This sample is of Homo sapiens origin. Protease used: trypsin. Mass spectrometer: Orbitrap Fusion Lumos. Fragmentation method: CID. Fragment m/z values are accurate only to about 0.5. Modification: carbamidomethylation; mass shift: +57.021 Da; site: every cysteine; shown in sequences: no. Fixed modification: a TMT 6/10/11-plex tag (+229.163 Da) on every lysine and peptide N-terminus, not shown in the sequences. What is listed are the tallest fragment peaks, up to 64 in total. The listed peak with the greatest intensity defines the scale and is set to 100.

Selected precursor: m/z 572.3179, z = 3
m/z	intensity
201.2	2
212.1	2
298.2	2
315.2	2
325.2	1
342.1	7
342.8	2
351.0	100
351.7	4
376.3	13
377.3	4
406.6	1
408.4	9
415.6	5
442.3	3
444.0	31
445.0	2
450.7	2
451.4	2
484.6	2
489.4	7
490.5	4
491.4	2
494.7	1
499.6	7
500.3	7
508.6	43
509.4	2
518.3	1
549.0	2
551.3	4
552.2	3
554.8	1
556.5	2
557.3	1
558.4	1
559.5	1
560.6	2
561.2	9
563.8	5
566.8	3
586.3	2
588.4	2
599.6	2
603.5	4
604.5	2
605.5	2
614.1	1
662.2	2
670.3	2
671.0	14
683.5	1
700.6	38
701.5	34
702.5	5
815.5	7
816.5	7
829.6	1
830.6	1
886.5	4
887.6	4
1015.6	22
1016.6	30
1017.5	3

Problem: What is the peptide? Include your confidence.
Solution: ENDLNAEPNLK, 99%

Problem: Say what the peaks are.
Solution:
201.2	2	unassigned
212.1	2	unassigned
298.2	2	unassigned
315.2	2	unassigned
325.2	1	unassigned
342.1	7	unassigned
342.8	2	unassigned
351.0	100	y4^2+
351.7	4	unassigned
376.3	13	y1
377.3	4	y1 isotope
406.6	1	unassigned
408.4	9	b5^2+
415.6	5	unassigned
442.3	3	unassigned
444.0	31	b6^2+
445.0	2	unassigned
450.7	2	unassigned
451.4	2	unassigned
484.6	2	unassigned
489.4	7	y2
490.5	4	unassigned
491.4	2	unassigned
494.7	1	unassigned
499.6	7	unassigned
500.3	7	unassigned
508.6	43	b7^2+
509.4	2	unassigned
518.3	1	unassigned
549.0	2	unassigned
551.3	4	unassigned
552.2	3	unassigned
554.8	1	unassigned
556.5	2	unassigned
557.3	1	unassigned
558.4	1	unassigned
559.5	1	unassigned
560.6	2	unassigned
561.2	9	unassigned
563.8	5	unassigned
566.8	3	unassigned
586.3	2	unassigned
588.4	2	b3
599.6	2	unassigned
603.5	4	y3
604.5	2	unassigned
605.5	2	unassigned
614.1	1	unassigned
662.2	2	unassigned
670.3	2	unassigned
671.0	14	unassigned
683.5	1	unassigned
700.6	38	y4
701.5	34	unassigned
702.5	5	unassigned
815.5	7	b5
816.5	7	unassigned
829.6	1	y5
830.6	1	unassigned
886.5	4	b6
887.6	4	unassigned
1015.6	22	b7
1016.6	30	unassigned
1017.5	3	unassigned

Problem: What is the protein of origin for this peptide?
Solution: Biorientation of chromosomes in cell division protein 1-like 1 (BOD1L1, Q8NFC6), residues 1413 to 1423.

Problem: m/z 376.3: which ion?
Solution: m/z 376.3 is due to y1, that is, the last residue (K), charge 1+.

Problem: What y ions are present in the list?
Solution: y1, y2, y3, y4 and y5.